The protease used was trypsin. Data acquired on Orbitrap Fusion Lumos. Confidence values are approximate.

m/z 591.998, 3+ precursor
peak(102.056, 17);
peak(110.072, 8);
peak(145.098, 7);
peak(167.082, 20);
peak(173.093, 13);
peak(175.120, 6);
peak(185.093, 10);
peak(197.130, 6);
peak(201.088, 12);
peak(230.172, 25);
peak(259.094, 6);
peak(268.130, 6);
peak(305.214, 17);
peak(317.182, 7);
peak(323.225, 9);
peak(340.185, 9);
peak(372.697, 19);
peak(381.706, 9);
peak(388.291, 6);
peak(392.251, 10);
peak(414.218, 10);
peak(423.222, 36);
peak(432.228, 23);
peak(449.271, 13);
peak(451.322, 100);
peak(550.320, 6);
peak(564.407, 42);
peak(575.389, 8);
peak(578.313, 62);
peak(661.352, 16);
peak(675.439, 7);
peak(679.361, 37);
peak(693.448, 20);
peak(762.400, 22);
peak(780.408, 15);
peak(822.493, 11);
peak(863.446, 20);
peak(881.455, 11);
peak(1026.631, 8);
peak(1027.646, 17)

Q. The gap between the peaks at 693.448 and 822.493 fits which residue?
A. The spacing comes out at 129.045. That corresponds to glutamate (E), residue mass 129.043.

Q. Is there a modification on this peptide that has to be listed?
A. Yes, the following: a TMTpro tag on the N-terminus and a TMTpro tag on K11.

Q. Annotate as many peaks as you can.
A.
y1 +K(+304.21): 451.322
y2 +I: 564.407
y3 +E: 693.448
y4 +E: 822.493
b1 +(+304.21)-S: 392.251
b2 +G: 449.271
b3 +E: 578.313
b4 +T: 679.361
b5 +T: 780.408
b6 +T: 881.455
y3-H2O: 675.439
b4-H2O: 661.352
b5-H2O: 762.400
b6-H2O: 863.446
a3: 550.320
internal TA-CO: 145.098
internal TA: 173.093
internal AE: 201.088
internal EE: 259.094
immonium E: 102.056
tag ion: 305.214

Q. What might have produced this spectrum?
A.
#1 (+304.21)-SGETTTAEEIK(+304.21) - 99%

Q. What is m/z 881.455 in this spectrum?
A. m/z 881.455: b6, the first 6 residues (SGETTT), charge 1+.

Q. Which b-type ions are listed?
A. b1, b2, b3, b4, b5 and b6.

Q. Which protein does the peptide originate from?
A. Medium-chain acyl-CoA ligase ACSF2, mitochondrial (Acsf2, Q8VCW8), residues 560 to 570.